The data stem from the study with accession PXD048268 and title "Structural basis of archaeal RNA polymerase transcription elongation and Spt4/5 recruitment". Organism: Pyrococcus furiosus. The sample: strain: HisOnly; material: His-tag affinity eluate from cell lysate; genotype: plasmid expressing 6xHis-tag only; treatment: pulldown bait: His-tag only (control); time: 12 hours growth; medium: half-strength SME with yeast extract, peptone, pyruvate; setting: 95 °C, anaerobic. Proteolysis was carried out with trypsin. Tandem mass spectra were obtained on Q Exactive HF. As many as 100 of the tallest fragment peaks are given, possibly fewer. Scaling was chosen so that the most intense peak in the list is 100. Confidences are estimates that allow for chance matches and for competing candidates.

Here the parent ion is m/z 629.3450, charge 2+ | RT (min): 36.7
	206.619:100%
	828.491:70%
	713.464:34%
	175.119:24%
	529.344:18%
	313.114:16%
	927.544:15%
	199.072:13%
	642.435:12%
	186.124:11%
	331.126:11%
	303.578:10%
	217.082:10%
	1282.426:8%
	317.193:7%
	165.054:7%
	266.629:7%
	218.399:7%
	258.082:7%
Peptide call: DTNVDALVIAAR (prob. 99%)
Modifications: none; Elemental formula: C53H92N16O19; Backbone bonds with an ion: 8 of 11; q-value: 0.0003; Protein's organism: Pyrococcus furiosus; Measured neutral mass: 1256.675 Da; Order not shown by the fragments: D1-T2, V8-I9
Marked peaks:
y1	175.119
b2-H2O	199.072
b2	217.082
b3-H2O	313.114
y3	317.193
b3	331.126
y5	529.344
y6	642.435
y7	713.464
y8	828.491